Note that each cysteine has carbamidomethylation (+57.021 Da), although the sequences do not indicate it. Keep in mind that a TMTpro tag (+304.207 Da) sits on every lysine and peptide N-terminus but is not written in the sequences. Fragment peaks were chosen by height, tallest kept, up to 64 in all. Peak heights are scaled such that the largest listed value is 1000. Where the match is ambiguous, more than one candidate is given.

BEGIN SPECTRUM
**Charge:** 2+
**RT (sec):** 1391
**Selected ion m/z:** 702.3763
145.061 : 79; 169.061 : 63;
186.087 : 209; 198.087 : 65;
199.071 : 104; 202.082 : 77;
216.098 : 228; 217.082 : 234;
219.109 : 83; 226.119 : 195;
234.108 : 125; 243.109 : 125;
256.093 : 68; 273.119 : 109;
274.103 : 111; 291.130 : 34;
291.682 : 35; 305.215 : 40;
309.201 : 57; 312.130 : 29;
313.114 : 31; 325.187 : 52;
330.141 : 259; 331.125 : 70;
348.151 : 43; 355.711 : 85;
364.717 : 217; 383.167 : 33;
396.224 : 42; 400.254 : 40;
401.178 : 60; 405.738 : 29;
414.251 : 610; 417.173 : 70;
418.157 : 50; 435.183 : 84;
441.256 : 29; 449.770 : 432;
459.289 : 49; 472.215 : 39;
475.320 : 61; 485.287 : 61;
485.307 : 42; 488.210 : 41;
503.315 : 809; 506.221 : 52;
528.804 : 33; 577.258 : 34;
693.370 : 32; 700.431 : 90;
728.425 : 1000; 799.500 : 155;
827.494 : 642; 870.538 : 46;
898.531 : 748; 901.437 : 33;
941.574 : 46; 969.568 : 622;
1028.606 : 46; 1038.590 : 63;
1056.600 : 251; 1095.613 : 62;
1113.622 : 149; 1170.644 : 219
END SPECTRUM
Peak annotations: {"234.108": "y_2", "291.130": "y_3", "348.151": "y_4", "435.183": "y_5", "506.221": "y_6", "577.258": "y_7", "901.437": "y_10", "503.315": "b_2", "728.425": "b_4", "827.494": "b_5", "898.531": "b_6", "969.568": "b_7", "1056.600": "b_8", "1113.622": "b_9", "1170.644": "b_10", "216.098": "y_2-H2O", "217.082": "y_2-NH3", "273.119": "y_3-H2O", "274.103": "y_3-NH3", "330.141": "y_4-H2O", "331.125": "y_4-NH3", "417.173": "y_5-H2O", "418.157": "y_5-NH3", "488.210": "y_6-H2O", "485.307": "b_2-H2O", "1038.590": "b_8-H2O", "1095.613": "b_9-H2O", "475.320": "a_2", "700.431": "a_4", "799.500": "a_5", "870.538": "a_6", "941.574": "a_7", "1028.606": "a_8", "693.370": "precursor-H2O(2+)", "145.061": "internal SG", "186.087": "internal GQ", "202.082": "internal SGG", "226.119": "internal PQ", "243.109": "internal GGQ", "325.187": "internal PQV", "396.224": "internal PQVA", "305.215": "tag ion"}
Peptide candidates:
#1 PTPQVAASGGQS (0.99)
Chemical formula: C53[13C]7H99N15[15N]2O21
Bond coverage: 8 of 11
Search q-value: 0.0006
Precursor neutral mass: 1402.738 Da
Residues the ladder does not order: P1-T2, P3-Q4, Q11-S12

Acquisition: The sample derives from Mus musculus. The sample: extract: streptavidin-enriched biotinylated proteins; fraction: fraction 4. Digest: trypsin. Ion dissociation was performed by HCD.